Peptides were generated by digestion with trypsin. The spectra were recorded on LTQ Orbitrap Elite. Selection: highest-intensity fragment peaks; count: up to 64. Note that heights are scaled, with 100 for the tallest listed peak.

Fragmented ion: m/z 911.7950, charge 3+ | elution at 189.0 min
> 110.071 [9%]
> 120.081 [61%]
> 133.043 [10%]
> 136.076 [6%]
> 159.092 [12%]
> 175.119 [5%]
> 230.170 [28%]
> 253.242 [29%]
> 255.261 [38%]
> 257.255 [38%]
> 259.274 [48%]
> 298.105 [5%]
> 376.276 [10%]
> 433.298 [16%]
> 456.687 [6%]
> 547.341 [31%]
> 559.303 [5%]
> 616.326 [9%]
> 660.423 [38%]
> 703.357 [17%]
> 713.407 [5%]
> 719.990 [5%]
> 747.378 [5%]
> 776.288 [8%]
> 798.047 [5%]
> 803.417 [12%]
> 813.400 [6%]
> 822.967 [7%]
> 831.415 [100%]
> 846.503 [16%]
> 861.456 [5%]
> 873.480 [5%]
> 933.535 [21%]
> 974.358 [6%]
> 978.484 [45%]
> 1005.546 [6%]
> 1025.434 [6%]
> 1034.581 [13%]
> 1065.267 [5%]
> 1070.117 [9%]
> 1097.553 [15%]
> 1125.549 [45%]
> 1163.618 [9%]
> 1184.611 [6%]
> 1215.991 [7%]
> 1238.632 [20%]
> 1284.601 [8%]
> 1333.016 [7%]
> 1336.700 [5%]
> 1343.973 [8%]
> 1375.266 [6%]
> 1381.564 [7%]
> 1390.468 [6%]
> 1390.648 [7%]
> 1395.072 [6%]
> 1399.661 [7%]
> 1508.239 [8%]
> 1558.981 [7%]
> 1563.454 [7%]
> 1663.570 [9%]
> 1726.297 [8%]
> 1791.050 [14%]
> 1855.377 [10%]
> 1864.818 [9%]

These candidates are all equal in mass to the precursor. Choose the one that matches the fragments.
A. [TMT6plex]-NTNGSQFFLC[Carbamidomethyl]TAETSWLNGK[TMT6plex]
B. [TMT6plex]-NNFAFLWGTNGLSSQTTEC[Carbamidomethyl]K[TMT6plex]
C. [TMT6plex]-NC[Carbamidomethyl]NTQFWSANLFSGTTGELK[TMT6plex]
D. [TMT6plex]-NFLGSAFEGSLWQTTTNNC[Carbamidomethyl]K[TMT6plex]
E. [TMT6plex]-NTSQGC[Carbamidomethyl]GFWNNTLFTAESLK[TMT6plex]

Candidate A. Matched b and y ion counts: 15 for A, 1 for B, 1 for C, 1 for D and 1 for E.

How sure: confident, 99%
Explained peaks: Imm-F at 120.081, Imm-C(cam) at 133.043, Imm-W at 159.092, whole tag at 230.170, y1 at 376.276, y2 at 433.298, y3 at 547.341, b3 at 559.303, b4 at 616.326, y4 at 660.423, b5 at 703.357, a6 at 803.417, b6-H2O at 813.400, b6 at 831.415, y5 at 846.503, y6 at 933.535, b7 at 978.484, y7 at 1034.581, a8 at 1097.553, b8 at 1125.549, y8 at 1163.618, b9 at 1238.632